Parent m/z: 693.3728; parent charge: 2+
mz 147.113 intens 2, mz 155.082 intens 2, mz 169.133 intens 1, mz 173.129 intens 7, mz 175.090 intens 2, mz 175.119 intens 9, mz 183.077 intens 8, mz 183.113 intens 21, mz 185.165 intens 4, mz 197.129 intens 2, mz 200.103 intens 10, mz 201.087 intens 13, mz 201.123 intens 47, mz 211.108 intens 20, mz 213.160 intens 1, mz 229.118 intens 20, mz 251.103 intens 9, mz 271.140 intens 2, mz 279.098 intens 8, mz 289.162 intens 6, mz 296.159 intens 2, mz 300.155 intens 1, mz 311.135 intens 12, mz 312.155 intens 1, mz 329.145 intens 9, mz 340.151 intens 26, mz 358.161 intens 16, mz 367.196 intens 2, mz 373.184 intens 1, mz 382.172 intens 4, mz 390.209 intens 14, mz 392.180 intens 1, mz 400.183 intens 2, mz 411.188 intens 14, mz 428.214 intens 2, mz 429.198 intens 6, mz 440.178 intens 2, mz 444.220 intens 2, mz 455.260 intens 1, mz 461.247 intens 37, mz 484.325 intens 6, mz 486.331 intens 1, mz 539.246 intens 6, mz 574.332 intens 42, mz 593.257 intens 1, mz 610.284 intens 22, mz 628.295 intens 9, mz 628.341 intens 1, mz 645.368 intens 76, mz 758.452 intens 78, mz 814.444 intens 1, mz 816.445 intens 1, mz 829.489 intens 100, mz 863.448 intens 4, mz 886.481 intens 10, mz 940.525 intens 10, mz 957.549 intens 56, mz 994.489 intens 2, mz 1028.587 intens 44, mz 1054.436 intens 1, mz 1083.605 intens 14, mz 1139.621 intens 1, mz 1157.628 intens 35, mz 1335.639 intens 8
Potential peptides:
1) EVEAQALALATNR 0.99
Chemical formula: C58H100N18O21 | Share of listed intensity explained: 86% | Source protein: Nucleolar protein 9 (Nop9, Q8BMC4) | Protein positions: 92-104 | Organism: Mus musculus | Order not shown by the fragments: E1-V2
Annotation: y1 175.119, y2 289.162, y3 390.209, y4 461.247, y5 574.332, y6 645.368, y7 758.452, y8 829.489, y9 957.549, y10 1028.587, y11 1157.628, b2 229.118, b3 358.161, b4 429.198, b6 628.295, y3-NH3 373.184, y4-NH3 444.220, y6-NH3 628.341, y9-NH3 940.525, y11-H2O 1139.621, b2-H2O 211.108, b3-H2O 340.151, b4-H2O 411.188, b5-H2O 539.246, b6-H2O 610.284, a2 201.123, internal EA-H2O 183.077, internal AQ 200.103, internal EA 201.087, internal AQA 271.140, internal VEA 300.155, internal EAQ-H2O 311.135, internal EAQ 329.145, internal EAQA 400.183, internal VEAQ 428.214

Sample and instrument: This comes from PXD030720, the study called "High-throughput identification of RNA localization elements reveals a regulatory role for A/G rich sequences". The sample is from Mus musculus. Experimental condition: material: RNA pull-down eluate from differentiated neuronal cell lysate; extract: desthiobiotinylated RNA affinity purification. The protease here was trypsin. Recorded on Q Exactive HF. Fragments with a clear isotope pattern were recalculated as singly charged ions.